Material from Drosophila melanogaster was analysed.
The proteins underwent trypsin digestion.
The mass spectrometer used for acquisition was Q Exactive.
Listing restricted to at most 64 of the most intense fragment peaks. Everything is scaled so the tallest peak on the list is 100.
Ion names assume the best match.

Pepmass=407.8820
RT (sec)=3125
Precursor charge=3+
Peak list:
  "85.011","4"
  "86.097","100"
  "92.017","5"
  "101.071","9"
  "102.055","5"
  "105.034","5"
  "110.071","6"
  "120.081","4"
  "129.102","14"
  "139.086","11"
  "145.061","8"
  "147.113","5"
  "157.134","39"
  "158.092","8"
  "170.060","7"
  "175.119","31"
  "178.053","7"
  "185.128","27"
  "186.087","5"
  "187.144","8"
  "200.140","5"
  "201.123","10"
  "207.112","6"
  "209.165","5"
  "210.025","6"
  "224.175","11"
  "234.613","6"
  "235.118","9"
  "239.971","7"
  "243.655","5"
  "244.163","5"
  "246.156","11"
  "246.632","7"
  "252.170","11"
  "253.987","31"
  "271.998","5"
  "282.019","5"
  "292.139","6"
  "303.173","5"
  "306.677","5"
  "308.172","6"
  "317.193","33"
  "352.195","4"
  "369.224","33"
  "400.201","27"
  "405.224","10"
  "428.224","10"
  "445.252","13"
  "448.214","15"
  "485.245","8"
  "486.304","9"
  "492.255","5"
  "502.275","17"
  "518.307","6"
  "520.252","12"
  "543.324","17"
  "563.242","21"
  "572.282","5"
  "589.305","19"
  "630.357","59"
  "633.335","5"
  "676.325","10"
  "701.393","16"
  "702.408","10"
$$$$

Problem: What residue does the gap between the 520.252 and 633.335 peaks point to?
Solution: It works out to 113.083, which fits leucine or isoleucine (L/I) (residue mass 113.084).

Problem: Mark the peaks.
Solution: 175.119 y1 +R | 246.156 y2 +A | 317.193 y3 +A | 445.252 y4 +Q | 502.275 y5 +G | 589.305 y6 +S | 520.252 b5 | 633.335 b6 +L | 158.092 y1-NH3 | 428.224 y4-NH3 | 485.245 y5-NH3 | 572.282 y6-NH3 | 492.255 a5 | 292.139 int(PHG) | 308.172 int(HGL) | 405.224 int(PHGL) | 518.307 int(PHGLL) | 86.097 imm(L/I) | 101.071 imm(Q) | 110.071 imm(H)

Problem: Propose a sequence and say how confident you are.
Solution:
1) DPHGLLSGQAAR - confident, 99%

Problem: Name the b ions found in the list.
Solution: b5 and b6.